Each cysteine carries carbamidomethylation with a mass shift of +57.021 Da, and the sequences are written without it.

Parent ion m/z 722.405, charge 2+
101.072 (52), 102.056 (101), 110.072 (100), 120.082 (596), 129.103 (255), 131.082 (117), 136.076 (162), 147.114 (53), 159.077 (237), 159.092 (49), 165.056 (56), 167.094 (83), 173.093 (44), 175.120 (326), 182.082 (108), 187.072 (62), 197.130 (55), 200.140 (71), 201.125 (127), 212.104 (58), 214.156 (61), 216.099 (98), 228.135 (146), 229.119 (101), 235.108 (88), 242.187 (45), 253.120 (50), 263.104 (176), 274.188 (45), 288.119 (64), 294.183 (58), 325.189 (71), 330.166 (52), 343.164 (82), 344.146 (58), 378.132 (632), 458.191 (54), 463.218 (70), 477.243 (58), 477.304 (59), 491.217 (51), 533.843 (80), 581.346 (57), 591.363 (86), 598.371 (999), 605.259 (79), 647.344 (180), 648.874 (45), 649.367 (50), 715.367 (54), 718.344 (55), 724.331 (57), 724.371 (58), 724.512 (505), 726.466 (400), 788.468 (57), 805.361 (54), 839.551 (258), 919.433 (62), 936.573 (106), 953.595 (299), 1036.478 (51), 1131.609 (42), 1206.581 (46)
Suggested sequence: FDDLNLKPNIVR
Conf.: 99%
Modified residues: none
Cleavages seen: 9 of 11
Species: Candida albicans
Order not fixed by the main ion series: P8-I10
Identified fragments:
101.072 52 none
102.056 101 none
110.072 100 none
120.082 596 immonium F
129.103 255 none
131.082 117 none
136.076 162 none
147.114 53 none
159.077 237 none
159.092 49 none
165.056 56 none
167.094 83 none
173.093 44 none
175.120 326 y1
182.082 108 none
187.072 62 none
197.130 55 none
200.140 71 int LN-CO
201.125 127 int DL-CO
212.104 58 int PN
214.156 61 none
216.099 98 none
228.135 146 int LN
229.119 101 int DL
235.108 88 a2
242.187 45 int LK
253.120 50 none
263.104 176 b2
274.188 45 y2
288.119 64 none
294.183 58 none
325.189 71 int PNI
330.166 52 none
343.164 82 int DLN
344.146 58 int DDL
378.132 632 b3
458.191 54 int DDLN
463.218 70 a4
477.243 58 none
477.304 59 y8^2
491.217 51 b4
533.843 80 y9^2
581.346 57 y5-NH3
591.363 86 y10^2
598.371 999 y5
605.259 79 b5
647.344 180 none
648.874 45 y11^2
649.367 50 none
715.367 54 none
718.344 55 b6
724.331 57 none
724.371 58 none
724.512 505 none
726.466 400 y6
788.468 57 none
805.361 54 none
839.551 258 y7
919.433 62 none
936.573 106 y8-NH3
953.595 299 y8
1036.478 51 none
1131.609 42 none
1206.581 46 none

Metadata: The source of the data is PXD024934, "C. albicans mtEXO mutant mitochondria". The sample is from Candida albicans. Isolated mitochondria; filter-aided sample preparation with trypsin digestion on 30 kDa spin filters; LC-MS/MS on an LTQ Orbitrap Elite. Conditions of this sample: material: isolated mitochondria; extract: FASP trypsin digest. Digested with trypsin. The instrument in this experiment was LTQ Orbitrap Elite; ions were fragmented by HCD.